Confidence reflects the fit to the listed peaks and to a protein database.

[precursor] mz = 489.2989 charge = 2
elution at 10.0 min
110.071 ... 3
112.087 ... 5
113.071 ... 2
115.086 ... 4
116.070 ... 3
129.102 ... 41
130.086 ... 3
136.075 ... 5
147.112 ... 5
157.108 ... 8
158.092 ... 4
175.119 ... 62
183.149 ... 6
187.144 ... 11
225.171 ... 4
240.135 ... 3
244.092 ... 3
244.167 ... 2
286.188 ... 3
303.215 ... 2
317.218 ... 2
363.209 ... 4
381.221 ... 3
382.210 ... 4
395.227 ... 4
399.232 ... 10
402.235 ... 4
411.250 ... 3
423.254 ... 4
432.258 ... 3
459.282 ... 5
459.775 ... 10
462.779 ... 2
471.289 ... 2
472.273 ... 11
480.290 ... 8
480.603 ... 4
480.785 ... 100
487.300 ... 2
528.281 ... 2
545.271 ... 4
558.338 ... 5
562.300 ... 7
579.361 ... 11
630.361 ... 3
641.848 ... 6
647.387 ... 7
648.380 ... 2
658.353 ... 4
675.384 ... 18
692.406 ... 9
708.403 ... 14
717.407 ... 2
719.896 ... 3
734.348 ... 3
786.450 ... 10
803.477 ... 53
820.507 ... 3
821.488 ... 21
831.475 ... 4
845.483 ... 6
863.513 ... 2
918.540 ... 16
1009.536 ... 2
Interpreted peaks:
175.119: y1+ +R
303.215: y2+ +K
579.361: y4+ +YL
708.403: y5+ +E
821.488: y6+ +I
411.250: y6++
399.232: b3+ +RIE
562.300: b4+ +Y
675.384: b5+ +L
803.477: b6+ +K
402.235: b6++
157.108: y1-H2O+
158.092: y1-NH3+
286.188: y2-NH3+
381.221: b3-H2O+
382.210: b3-NH3+
545.271: b4-NH3+
658.353: b5-NH3+
786.450: b6-NH3+
647.387: a5+
480.290: prec-H2O++
480.785: prec-NH3++
112.087: imm. R-NH3
136.075: imm. Y
First choice: RIEYLKR
Assignment confidence: confident
Other contenders: none
Modifications: none | Precursor error: +1.5 ppm | Share of listed intensity explained: 63% | Cleavages seen: 6 of 6 | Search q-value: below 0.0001 | Source protein: Uncharacterized protein (Amuc_0222, B2UMB6) | Residues: 14-20 | Organism: Akkermansia muciniphila | Precursor neutral mass: 976.583 Da

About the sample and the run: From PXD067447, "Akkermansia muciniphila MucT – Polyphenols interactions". The sample was taken from Akkermansia muciniphila ATCC BAA-835. The sample: strain: MucT (ATCC BAA-835); material: cells; medium: basal medium; treatment: vehicle control; time: 21 h. Peptides were produced with trypsin as the protease. MS2 spectra: HCD, acquired on Orbitrap Exploris 480.